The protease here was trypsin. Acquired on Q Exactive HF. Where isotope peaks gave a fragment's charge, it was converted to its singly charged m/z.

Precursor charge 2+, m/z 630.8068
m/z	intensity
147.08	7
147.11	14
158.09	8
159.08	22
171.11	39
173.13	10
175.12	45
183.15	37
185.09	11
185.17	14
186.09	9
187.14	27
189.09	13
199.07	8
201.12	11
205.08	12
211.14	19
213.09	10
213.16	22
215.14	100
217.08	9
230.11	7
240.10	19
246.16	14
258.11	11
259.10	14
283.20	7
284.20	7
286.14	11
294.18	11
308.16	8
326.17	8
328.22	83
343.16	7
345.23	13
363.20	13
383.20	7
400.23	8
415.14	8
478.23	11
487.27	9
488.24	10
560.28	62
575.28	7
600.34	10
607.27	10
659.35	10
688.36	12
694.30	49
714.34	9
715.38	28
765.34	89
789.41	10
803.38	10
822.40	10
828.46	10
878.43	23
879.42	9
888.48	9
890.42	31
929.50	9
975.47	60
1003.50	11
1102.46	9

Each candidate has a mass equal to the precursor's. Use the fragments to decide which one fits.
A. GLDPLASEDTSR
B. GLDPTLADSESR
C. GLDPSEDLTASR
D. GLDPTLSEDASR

A, namely GLDPLASEDTSR. Matched fragment ions of the b and y series: 12 for A, 8 for B, 7 for C and 7 for D.

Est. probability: 99%
Fragment ions: 158.09 = y1-17 | 171.11 = b2 | 175.12 = y1 | 286.14 = b3 | 326.17 = internal-LDP | 363.20 = y3 | 383.20 = b4 | 478.23 = y4 | 488.24 = y9^2+ | 607.27 = y5 | 694.30 = y6 | 765.34 = y7 | 878.43 = y8 | 975.47 = y9